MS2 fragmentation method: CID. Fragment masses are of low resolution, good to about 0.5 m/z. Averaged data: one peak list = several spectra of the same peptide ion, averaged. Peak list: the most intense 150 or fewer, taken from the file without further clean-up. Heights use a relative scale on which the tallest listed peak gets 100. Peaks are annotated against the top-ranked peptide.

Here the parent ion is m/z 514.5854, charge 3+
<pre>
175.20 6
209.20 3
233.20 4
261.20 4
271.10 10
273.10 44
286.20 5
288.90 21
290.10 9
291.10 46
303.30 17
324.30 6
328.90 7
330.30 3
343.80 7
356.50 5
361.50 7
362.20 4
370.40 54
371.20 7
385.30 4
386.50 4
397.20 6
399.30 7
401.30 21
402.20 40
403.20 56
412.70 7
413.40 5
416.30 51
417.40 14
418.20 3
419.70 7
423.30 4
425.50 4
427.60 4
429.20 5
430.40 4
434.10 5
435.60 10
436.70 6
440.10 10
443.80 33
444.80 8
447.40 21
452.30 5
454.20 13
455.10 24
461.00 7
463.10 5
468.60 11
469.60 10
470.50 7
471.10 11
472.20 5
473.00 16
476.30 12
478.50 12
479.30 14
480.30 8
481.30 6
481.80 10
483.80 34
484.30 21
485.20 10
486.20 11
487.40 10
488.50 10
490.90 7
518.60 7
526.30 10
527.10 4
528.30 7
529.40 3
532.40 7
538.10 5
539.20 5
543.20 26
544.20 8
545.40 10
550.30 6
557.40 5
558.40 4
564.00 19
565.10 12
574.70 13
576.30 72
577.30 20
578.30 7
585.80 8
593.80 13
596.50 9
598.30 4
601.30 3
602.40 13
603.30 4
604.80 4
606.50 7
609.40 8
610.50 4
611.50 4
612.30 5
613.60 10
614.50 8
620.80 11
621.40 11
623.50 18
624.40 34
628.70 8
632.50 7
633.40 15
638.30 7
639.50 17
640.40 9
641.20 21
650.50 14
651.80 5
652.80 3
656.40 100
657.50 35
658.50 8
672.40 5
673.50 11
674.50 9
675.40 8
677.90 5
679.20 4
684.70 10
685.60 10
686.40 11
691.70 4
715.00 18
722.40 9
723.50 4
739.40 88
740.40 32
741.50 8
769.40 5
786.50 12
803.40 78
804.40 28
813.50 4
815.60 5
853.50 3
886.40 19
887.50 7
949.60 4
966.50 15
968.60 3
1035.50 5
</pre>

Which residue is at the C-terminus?
Arginine, R.

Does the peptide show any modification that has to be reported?
Yes, namely carbamidomethylation on C9.

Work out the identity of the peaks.
- y1, 175.20
- y2, 303.30
- y5^2+, 370.40
- b4-H2O, 397.20
- b7^2+, 402.20
- y3, 416.30
- y3 isotope, 417.40
- y6^2+, 443.80
- b8^2+, 483.80
- b5, 543.20
- b5 isotope, 544.20
- b9^2+, 564.00
- y4, 576.30
- y4 isotope, 577.30
- b6, 656.40
- b6 isotope, 657.50
- y10^2+, 686.40
- y11^2+, 715.00
- y5, 739.40
- y5 isotope, 740.40
- b7, 803.40
- b7 isotope, 804.40
- y6, 886.40
- y6 isotope, 887.50
- b8, 966.50

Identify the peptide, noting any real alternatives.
{"IGEDQLFYC(+57.02)LQR": "99%"}

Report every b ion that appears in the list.
b5, b6, b7, b8 and b9.

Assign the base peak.
At m/z 656.40 the ion is b6, which denotes the first 6 residues (IGEDQL), charge 1+.

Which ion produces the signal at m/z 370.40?
m/z 370.40, ion y5^2+, the last 5 residues (YCLQR), charge 2+.

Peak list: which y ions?
y1, y2, y3, y4, y5, y6, y10 and y11.